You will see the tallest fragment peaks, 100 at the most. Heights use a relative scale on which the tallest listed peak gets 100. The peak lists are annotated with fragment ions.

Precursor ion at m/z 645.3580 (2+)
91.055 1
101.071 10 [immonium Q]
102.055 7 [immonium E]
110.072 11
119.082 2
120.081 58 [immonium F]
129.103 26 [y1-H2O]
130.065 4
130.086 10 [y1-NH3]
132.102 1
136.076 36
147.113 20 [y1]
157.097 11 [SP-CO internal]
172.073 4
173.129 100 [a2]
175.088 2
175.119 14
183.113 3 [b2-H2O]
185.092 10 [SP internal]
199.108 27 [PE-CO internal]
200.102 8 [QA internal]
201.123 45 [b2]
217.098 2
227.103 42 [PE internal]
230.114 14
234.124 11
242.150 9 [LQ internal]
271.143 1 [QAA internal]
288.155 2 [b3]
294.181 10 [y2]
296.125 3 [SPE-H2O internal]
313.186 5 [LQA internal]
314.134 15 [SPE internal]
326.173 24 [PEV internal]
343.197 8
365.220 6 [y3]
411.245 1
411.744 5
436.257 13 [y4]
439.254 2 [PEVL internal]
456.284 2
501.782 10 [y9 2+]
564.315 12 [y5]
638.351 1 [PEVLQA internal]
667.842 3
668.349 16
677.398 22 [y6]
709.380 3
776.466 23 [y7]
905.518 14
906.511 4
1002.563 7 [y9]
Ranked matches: {"SLSPEVLQAAFK": "99%"}
Mods: none; Elemental formula: C59H96N14O18; Monoisotopic mass: 1288.7027 Da; Mass error: -1.0 ppm; Matched intensity: 77%; Bonds covered: 9 of 11; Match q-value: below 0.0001; Observed mass: 1288.701 Da

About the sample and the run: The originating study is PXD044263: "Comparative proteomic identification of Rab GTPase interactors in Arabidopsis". Sample species: Arabidopsis thaliana. Experimental condition: strain: Col-0; material: roots; treatment: naphthyl acetic acid; dose: 5 µM; time: 3 days after treatment (17 days growth); medium: 0.3x Murashige and Skoog, 1% sucrose, liquid; extract: anti-GFP co-immunoprecipitation of crosslinked microsomes. Proteolysis: trypsin. The spectra were recorded on Q Exactive.